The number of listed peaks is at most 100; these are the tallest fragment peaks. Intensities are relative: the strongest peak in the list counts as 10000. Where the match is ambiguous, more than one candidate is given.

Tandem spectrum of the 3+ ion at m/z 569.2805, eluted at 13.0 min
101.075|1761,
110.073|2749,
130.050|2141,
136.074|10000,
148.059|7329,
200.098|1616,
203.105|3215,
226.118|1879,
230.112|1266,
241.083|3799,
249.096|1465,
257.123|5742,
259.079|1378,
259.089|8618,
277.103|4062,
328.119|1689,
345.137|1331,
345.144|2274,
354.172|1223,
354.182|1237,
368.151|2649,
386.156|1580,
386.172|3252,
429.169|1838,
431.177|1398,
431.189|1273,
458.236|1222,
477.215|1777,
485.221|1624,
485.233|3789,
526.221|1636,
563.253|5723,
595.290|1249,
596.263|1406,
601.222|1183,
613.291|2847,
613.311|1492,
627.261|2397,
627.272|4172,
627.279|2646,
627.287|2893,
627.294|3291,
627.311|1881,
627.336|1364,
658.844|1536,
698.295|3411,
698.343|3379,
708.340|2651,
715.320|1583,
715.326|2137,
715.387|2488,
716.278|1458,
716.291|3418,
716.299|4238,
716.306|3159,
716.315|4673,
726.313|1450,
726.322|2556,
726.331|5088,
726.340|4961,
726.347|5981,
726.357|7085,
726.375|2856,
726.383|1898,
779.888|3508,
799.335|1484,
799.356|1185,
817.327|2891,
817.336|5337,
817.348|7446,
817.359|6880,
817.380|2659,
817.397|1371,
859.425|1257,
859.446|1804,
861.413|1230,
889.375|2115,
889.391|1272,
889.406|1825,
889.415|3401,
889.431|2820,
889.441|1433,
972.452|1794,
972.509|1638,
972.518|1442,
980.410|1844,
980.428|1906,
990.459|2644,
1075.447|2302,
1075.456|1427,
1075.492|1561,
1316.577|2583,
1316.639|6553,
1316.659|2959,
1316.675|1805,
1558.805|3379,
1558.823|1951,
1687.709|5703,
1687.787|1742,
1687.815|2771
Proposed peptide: AQKSQSTQISQELEE [highly likely, 90%]
Modified residues: none
Molecular formula: C69H116N20O30
Monoisotopic mass: 1704.8166 Da
Error: +1.8 ppm
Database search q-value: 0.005
From protein: Low affinity immunoglobulin epsilon Fc receptor (FCER2, P06734)
Location: 80-94
Residues the ladder does not order: A1-Q2, K3-Q8, S10-E12
Peak annotations: y1-H2O = 130.050 | y1 = 148.059 | b2 = 200.098 | y2-H2O = 259.089 | y2 = 277.103 | b6-NH3 = 613.291 | b12++ = 658.844 | b13++ = 715.387 | y6-H2O = 716.306 | b14++ = 779.888 | b8 = 859.425 | b9 = 972.509 | b12 = 1316.639 | b14 = 1558.805

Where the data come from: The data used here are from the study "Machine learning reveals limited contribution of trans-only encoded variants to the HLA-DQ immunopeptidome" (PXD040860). The specimen is from Homo sapiens. Peptides analyzed as is, no protease digest. Tandem mass spectra were obtained on TripleTOF 5600.